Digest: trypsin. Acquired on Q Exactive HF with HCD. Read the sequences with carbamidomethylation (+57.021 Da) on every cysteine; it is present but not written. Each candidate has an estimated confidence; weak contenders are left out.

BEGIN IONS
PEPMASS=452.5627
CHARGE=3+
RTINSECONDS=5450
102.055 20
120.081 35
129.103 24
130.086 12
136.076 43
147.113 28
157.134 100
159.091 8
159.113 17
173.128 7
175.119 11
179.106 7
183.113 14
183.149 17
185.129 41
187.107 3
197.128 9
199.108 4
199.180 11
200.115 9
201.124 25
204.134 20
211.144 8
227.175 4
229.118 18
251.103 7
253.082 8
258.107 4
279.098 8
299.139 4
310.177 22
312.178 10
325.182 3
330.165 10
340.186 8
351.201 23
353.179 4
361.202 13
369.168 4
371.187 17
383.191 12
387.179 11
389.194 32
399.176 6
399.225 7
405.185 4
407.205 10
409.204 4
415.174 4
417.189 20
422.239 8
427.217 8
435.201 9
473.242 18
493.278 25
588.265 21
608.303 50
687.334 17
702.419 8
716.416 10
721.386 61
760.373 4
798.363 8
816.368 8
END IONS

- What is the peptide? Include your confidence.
  1) IDTPIEVDYYK, 0.99

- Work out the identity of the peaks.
  immonium Y (136.08), y1 (147.11), a2 (201.12), y1-H2O (129.10), y2 (310.18), y4 (588.27), immonium E (102.06), b2 (229.12), y3 (473.24), y5 (687.33), y1-NH3 (130.09), b3 (330.17), y6 (816.37), b4 (427.22), y6-H2O (798.36), int PIE (340.19), a4 (399.23), b4-H2O (409.20)

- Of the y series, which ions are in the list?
  y1, y2, y3, y4, y5 and y6.

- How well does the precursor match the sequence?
  A theoretical m/z of 452.5625 puts the error at +0.5 ppm.